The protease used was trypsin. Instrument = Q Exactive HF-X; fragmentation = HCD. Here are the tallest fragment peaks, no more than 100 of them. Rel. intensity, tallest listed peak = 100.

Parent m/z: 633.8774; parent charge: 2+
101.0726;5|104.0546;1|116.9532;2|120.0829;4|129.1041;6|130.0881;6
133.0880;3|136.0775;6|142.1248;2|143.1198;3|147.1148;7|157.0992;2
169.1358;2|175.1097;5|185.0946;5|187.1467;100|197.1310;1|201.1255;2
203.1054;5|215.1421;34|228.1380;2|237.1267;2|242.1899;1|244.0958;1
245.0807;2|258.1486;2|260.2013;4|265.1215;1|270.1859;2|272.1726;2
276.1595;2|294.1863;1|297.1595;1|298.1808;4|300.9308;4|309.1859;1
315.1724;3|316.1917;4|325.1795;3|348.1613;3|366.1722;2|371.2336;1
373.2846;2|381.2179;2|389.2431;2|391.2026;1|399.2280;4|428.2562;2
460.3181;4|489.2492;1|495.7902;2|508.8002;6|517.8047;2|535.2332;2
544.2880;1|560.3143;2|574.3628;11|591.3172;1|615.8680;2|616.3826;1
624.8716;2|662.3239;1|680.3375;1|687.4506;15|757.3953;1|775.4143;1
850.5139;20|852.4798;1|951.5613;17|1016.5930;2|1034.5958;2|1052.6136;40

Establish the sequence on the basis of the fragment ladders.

Precursor (2+) at m/z 633.8774: neutral mass 1265.740 Da.

Stepping through the y ions from the C-terminus, beginning from water plus a proton (19.018):
y1 147.1148: +128.0970 = K
y2 260.2013: +113.0865 = L/I
y3 373.2846: +113.0833 = L/I
y4 460.3181: +87.0335 = S
y5 574.3628: +114.0447 = N
y6 687.4506: +113.0878 = L/I
y7 850.5139: +163.0633 = Y
y8 951.5613: +101.0474 = T
y9 1052.6136: +101.0523 = T
Intact peptide (MH+) less the final y ion: 214.13 = a gap that may be L/I + T (this step gives no order)

Reading the b ions from the N-terminus, with a proton (1.007) as the start:
b2 215.1421: +214.1348 = a gap that may be L/I + T (this step gives no order)
b3 316.1917: +101.0496 = T

That gives <gap 214.1348>TTYLNSLLK; these steps do not settle the rest. Read L as L or I.

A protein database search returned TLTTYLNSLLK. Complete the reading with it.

TL accounts for the 214.1348 gap (calc. 214.132).
Peptide mass: 1265.723 Da (calculated).

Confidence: very strong, 99%
What each peak is: 129.10 (y1-H2O), 130.09 (y1-NH3), 136.08 (Imm-Y), 147.11 (y1), 175.11 (internal TT-CO), 185.09 (internal TT-H2O), 187.15 (a2), 197.13 (b2-H2O), 201.13 (internal SL), 203.11 (internal TT), 215.14 (b2), 228.14 (internal LN), 237.13 (internal TY-CO), 242.19 (y2-H2O), 260.20 (y2), 265.12 (internal TY), 297.16 (internal LNS-H2O), 298.18 (b3-H2O), 315.17 (internal LNS), 316.19 (b3), 348.16 (internal TTY-H2O), 366.17 (internal TTY), 373.28 (y3), 391.20 (internal YLN), 399.23 (b4-H2O), 428.26 (internal LNSL), 460.32 (y4), 517.80 (y9-H2O^2), 574.36 (y5), 624.87 (p-H2O^2), 687.45 (y6), 850.51 (y7), 951.56 (y8), 1034.60 (y9-H2O), 1052.61 (y9)